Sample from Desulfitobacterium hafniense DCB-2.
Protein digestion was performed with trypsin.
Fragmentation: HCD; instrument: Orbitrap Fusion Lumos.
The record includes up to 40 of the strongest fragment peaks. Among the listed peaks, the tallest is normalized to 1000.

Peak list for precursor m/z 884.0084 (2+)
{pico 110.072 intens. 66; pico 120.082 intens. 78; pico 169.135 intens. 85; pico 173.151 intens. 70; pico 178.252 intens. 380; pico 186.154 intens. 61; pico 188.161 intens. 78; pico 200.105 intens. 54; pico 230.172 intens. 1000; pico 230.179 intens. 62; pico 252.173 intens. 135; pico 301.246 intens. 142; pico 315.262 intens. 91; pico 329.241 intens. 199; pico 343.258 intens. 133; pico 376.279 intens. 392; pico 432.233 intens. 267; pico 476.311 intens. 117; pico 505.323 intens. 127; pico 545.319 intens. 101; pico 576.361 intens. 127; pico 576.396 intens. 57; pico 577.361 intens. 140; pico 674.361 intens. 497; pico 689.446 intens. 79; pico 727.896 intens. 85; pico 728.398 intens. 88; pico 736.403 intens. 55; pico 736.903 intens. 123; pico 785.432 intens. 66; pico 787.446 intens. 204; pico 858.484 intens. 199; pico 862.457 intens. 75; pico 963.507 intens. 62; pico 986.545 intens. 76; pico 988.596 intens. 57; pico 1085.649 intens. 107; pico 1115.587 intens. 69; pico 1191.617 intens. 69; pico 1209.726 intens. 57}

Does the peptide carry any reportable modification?
Yes. What should be reported: a TMT 6/10/11-plex tag on the N-terminus and a TMT 6/10/11-plex tag on K11.

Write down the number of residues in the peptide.
The peptide has 11 residues.

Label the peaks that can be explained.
[(120.082, "Imm-F"), (230.172, "tag ion"), (315.262, "a1"), (343.258, "b1"), (376.279, "y1"), (576.396, "y3"), (862.457, "b5"), (963.507, "b6"), (1191.617, "b8")]

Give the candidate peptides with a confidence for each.
(tmt)-LFEENTVESLK(tmt)
Confidence: confident, 99%

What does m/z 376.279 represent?
Peak at m/z 376.279, assigned y1: the last residue (K), charge 1+.

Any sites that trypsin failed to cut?
Zero.

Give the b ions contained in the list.
b1, b5, b6 and b8.

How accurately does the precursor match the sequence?
A theoretical m/z of 884.0007 puts the error at +8.8 ppm.